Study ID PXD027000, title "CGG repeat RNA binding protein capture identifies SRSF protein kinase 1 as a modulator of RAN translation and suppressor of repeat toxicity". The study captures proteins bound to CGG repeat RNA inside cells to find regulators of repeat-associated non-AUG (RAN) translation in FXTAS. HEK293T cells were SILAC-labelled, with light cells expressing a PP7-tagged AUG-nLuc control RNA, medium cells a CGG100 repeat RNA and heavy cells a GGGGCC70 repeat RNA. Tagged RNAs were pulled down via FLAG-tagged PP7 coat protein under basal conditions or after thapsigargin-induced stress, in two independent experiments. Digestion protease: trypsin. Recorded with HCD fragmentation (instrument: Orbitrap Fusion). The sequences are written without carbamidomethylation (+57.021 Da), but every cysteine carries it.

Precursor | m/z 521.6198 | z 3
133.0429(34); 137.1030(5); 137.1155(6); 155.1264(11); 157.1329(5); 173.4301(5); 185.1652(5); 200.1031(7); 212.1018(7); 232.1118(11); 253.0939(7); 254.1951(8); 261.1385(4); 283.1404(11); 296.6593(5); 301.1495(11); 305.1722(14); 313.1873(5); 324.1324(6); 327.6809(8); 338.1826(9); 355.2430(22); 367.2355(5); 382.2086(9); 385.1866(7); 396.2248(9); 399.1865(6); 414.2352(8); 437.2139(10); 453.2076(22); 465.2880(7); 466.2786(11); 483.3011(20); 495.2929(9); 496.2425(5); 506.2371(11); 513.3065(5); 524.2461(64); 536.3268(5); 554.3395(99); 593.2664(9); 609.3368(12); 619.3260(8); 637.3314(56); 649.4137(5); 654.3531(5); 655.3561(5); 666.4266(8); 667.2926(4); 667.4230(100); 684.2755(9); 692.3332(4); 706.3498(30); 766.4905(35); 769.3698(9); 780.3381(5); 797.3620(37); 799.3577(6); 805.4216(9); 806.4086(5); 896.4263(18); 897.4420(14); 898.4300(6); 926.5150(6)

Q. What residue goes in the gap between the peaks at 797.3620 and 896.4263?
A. They sit 99.0643 apart, and that matches valine (V) (residue mass 99.0684).

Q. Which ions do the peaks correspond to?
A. C(cam) immonium 133.0429; y1-H2O 137.1155; y1 155.1264; internal-AQ 200.1031; internal-HD 253.0939; y2 254.1951; internal-AQT-H2O 283.1404; internal-AQT 301.1495; internal-LAQ 313.1873; internal-HDA 324.1324; b3 338.1826; y3 355.2430; b7²⁺ 399.1865; internal-LAQT 414.2352; internal-LHDA 437.2139; b4 453.2076; y4-H2O 465.2880; y4-NH3 466.2786; y4 483.3011; b5-H2O 506.2371; b5 524.2461; y5-H2O 536.3268; y5 554.3395; a6 609.3368; b6-H2O 619.3260; b6 637.3314; y6-H2O 649.4137; y6 667.4230; y7 766.4905; a7 769.3698; b7 797.3620; b8 896.4263; y8 926.5150

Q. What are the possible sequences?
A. SLHDALCVLAQTVK[Label:13C(6)15N(2)]
Certainty: very strong, 99%